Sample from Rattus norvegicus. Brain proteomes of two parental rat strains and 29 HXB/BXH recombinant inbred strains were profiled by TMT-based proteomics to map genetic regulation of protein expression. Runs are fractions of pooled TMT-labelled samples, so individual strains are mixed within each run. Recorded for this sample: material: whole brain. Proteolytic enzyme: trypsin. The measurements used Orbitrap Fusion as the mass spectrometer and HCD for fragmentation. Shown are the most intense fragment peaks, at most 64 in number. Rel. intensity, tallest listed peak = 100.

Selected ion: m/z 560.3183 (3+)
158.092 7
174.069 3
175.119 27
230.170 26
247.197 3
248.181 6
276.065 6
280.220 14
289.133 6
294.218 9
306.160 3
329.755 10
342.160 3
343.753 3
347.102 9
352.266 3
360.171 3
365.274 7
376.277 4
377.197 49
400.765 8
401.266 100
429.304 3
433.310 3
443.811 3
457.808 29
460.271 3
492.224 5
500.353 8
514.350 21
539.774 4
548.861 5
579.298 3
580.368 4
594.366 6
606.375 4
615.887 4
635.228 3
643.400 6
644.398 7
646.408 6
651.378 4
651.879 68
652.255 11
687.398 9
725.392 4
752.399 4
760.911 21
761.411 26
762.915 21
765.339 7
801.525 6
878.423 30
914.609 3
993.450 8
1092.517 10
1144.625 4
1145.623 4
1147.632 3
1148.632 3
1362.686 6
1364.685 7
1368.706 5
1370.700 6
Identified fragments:
158.092 → y1-NH3
175.119 → y1
230.170 → whole tag
276.065 → internal C(cam)D
289.133 → y2-NH3
294.218 → b1++
306.160 → y2
343.753 → b2++
347.102 → internal C(cam)DA
360.171 → y3-NH3
377.197 → y3
401.266 → b3++
457.808 → b4++
492.224 → y4
514.350 → b5++
594.366 → b6++
635.228 → y5-NH3
651.879 → b7++
652.255 → y5
687.398 → b8++
765.339 → y6
801.525 → b3
878.423 → y7
914.609 → b4
993.450 → y8
1092.517 → y9
Suggested sequence: (tmt)-K(tmt)VDLIC(cam)DAMR 0.99
Mods: a TMT 6/10/11-plex tag on the N-terminus, a TMT 6/10/11-plex tag on K1 and carbamidomethylation on C6
Precursor error: +1.1 ppm
Cleavages seen: 9 of 9
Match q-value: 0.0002
Order not shown by the fragments: none